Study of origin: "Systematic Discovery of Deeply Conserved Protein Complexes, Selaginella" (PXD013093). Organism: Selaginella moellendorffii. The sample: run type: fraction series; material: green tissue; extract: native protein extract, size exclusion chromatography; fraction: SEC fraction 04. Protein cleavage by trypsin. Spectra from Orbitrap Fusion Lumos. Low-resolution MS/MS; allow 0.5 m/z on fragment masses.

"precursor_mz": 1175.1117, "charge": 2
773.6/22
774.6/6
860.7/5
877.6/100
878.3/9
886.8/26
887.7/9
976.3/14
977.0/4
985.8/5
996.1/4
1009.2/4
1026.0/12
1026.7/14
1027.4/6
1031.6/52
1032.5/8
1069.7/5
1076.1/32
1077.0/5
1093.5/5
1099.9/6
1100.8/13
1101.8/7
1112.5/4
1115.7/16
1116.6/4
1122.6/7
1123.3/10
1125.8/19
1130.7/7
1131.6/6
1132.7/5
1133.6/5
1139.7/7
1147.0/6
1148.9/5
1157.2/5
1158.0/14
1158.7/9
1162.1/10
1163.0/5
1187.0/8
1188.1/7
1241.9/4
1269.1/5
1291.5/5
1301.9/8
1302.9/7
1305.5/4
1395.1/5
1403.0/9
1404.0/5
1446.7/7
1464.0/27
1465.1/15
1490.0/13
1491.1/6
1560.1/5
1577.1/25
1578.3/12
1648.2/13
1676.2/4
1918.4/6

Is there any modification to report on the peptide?
No, there is none to report.

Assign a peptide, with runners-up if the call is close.
GLAITFVASSTDSNVLNQVQER
P(correct): 99%
Other contenders: none found

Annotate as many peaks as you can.
1464.0 → b15
886.8 → y7
1577.1 → b16 or y14
773.6 → y6 or b8
1465.1 → b15 iso1
1490.0 → y13
1648.2 → y15
887.7 → y7 iso1
1403.0 → y12
1187.0 → y10
1301.9 → y11
1188.1 → y10 iso1
1302.9 → y11 iso1
1918.4 → b19
1491.1 → y13 iso1
1099.9 → y9
1404.0 → y12 iso1
860.7 → b9
985.8 → y8

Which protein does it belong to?
RNA helicase (SELMODRAFT_446187, D8SPE8), residues 387 to 408 (shared; other genes: 1).